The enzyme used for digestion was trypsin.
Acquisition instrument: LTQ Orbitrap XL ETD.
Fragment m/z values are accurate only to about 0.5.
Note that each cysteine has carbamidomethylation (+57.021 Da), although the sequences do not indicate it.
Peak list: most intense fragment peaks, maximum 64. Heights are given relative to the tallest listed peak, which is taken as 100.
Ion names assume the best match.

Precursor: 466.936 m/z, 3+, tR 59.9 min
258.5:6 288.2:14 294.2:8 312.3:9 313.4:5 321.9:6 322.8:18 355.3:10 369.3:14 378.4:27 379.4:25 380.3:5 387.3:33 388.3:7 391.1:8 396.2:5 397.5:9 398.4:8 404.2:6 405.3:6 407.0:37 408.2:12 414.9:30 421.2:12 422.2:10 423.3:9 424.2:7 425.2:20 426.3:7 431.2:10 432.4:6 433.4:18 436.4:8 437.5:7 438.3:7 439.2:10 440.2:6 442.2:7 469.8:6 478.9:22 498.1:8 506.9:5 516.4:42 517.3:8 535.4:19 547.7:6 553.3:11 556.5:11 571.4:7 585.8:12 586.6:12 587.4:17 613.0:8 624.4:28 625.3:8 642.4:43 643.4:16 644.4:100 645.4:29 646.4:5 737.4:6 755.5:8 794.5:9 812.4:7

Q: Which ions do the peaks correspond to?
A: 288.2 [y2] | 387.3 [y3] | 516.4 [y4] | 587.4 [y5] | 294.2 [y5^2] | 644.4 [y6] | 322.8 [y6^2] | 414.9 [y8^2] | 478.9 [y9^2] | 535.4 [y10^2] | 585.8 [y11^2] | 571.4 [b5] | 642.4 [b6] | 321.9 [b6^2] | 755.5 [b7] | 378.4 [b7^2] | 812.4 [b8] | 407.0 [b8^2] | 506.9 [b10^2] | 556.5 [b11^2] | 613.0 [b12^2] | 425.2 [b4-H2O] | 553.3 [b5-H2O] | 624.4 [b6-H2O] | 794.5 [b8-H2O] | 433.4 [b9-H2O^2] | 369.3 [y3-H2O or b7-H2O^2] | 388.3 [y3 iso1] | 426.3 [b4-H2O iso1] | 517.3 [y4 iso1] | 625.3 [b6-H2O iso1] | 643.4 [b6 iso1] | 645.4 [y6 iso1]

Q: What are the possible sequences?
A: EVTLQALGAEVIR [near certain, 99%]

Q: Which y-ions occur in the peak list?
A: y2, y3, y4, y5, y6, y8, y9, y10 and y11.

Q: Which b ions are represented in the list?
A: b5, b6, b7, b8, b10, b11 and b12.